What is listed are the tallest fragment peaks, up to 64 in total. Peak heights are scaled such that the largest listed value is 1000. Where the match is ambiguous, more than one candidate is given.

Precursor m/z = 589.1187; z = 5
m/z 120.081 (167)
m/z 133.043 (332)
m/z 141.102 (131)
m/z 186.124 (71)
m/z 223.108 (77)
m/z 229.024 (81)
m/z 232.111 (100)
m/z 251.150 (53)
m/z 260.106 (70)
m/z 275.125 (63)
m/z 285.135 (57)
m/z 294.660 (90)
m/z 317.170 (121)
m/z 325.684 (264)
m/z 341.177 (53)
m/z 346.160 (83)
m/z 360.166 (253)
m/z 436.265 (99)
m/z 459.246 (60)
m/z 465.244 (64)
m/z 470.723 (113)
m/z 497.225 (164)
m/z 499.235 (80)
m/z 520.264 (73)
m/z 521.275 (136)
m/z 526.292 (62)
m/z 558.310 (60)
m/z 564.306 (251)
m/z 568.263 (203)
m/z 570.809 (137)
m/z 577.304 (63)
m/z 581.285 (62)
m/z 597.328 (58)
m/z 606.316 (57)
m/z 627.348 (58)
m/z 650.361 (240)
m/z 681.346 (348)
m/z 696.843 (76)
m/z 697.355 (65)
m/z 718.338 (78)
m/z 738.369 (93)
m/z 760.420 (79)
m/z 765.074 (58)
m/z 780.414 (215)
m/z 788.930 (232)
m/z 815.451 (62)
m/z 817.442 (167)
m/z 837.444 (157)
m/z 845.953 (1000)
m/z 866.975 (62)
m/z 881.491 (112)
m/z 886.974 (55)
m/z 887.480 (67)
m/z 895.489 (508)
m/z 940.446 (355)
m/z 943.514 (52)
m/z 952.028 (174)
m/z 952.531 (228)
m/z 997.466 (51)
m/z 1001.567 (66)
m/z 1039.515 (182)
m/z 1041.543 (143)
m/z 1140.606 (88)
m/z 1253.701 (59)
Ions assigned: {"y2 +FG": 223.108, "y3 +H": 360.166, "y4 +H": 497.225, "y5 +A": 568.263, "y6 +L": 681.346, "y6(2+)": 341.177, "y7 +V": 780.414, "y8 +C[+57.0215]": 940.446, "y8(2+)": 470.723, "y9 +V": 1039.515, "y9(2+)": 520.264, "b1 +[+57.0215]-K": 186.124, "b3 +LH": 436.265, "b5 +VD": 650.361, "b5(2+)": 325.684, "b12(2+)": 760.420, "b13(2+) +G": 788.930, "b13(3+)": 526.292, "b14(2+) +N": 845.953, "b14(3+)": 564.306, "b15(2+) +V": 895.489, "b15(3+)": 597.328, "b16(2+) +L": 952.028, "b17(2+) +V": 1001.567, "b2-18(2+)": 141.102, "b5-17(2+)": 317.170, "b14-17(2+)": 837.444, "b15-17(2+)": 886.974, "b16-17(2+)": 943.514, "internal-VC[+57.0215]-28": 232.111, "internal-LH": 251.150, "internal-VC[+57.0215]": 260.106, "internal-HH": 275.125, "internal-HF": 285.135, "internal-AHH": 346.160, "internal-LAHH": 459.246, "internal-LHVD": 465.244, "immonium F": 120.081, "immonium C(cam)": 133.043, "b15-17(2+) M+1": 887.480, "b16(2+) M+1": 952.531}
Proposed sequence: [+57.0215]-KLHVDPENFRLLGNVLVC[+57.0215]VLAHHFG [55%] / K[+57.0215]LHVDPENFRLLGNVLVC[+57.0215]VLAHHFG [25%] / KLH[+57.0215]VDPENFRLLGNVLVC[+57.0215]VLAHHFG [5%]
The fragments leave the site open.
Protein match: Hemoglobin subunit beta (HBB, P68871)
Location: 96-120

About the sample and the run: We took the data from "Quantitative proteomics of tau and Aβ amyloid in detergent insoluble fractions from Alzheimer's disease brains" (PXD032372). Sampled organism(s): Homo sapiens. Proteins were proteolysed with Lys-N. MS/MS on Orbitrap Eclipse, fragmentation by HCD.